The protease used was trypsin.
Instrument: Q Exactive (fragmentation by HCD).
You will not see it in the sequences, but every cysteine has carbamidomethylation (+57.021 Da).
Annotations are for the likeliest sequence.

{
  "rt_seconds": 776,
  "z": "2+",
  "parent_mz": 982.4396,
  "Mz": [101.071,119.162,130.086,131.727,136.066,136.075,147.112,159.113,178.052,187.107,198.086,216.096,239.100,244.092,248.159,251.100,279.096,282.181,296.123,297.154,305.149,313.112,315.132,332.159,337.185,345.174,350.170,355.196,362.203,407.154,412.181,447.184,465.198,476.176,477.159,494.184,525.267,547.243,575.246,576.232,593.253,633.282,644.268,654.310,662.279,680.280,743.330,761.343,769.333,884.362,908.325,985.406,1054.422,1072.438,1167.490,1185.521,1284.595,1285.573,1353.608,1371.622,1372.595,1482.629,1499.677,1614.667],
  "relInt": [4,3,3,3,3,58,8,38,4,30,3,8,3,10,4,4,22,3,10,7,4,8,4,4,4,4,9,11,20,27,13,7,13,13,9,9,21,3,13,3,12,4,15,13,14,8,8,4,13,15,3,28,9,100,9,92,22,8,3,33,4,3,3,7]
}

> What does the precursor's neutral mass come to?
Computed: 1962.865 Da. Method: (m/z − 1.00728) × 2.

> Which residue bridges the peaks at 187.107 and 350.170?
Gap 163.063: tyrosine (Y), residue mass 163.063.

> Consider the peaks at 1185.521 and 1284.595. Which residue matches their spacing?
Spacing 99.074 -> valine (V), residue mass 99.068.

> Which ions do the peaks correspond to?
m/z 101.071: imm(Q)
m/z 130.086: y1-17
m/z 136.075: imm(Y)
m/z 147.112: y1
m/z 159.113: a2
m/z 187.107: b2
m/z 198.086: internal QS-18
m/z 216.096: internal QS
m/z 244.092: internal DQ
m/z 248.159: y2
m/z 251.100: internal YD-28
m/z 279.096: internal YD
m/z 332.159: b3-18
m/z 345.174: y3-17
m/z 350.170: b3
m/z 362.203: y3
m/z 407.154: internal YDQ
m/z 447.184: b4-18
m/z 465.198: b4
m/z 494.184: internal YDQS
m/z 525.267: y4
m/z 575.246: b5-18
m/z 576.232: b5-17
m/z 593.253: b5
m/z 654.310: y5
m/z 662.279: b6-18
m/z 680.280: b6
m/z 761.343: b7-18
m/z 769.333: y6
m/z 884.362: y7
m/z 985.406: y8
m/z 1054.422: y9-18
m/z 1072.438: y9
m/z 1185.521: y10
m/z 1284.595: y11
m/z 1353.608: y12-18
m/z 1371.622: y12
m/z 1499.677: y13

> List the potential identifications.
SVYDQSVISTDDEYNTK
Assignment confidence: 99%

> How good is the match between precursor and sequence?
-2.4 ppm, based on a calculated m/z of 982.4420.

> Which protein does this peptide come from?
CNNM transmembrane domain-containing protein (DDB_G0279807, Q54W99, Dictyostelium discoideum), residues 494 to 510.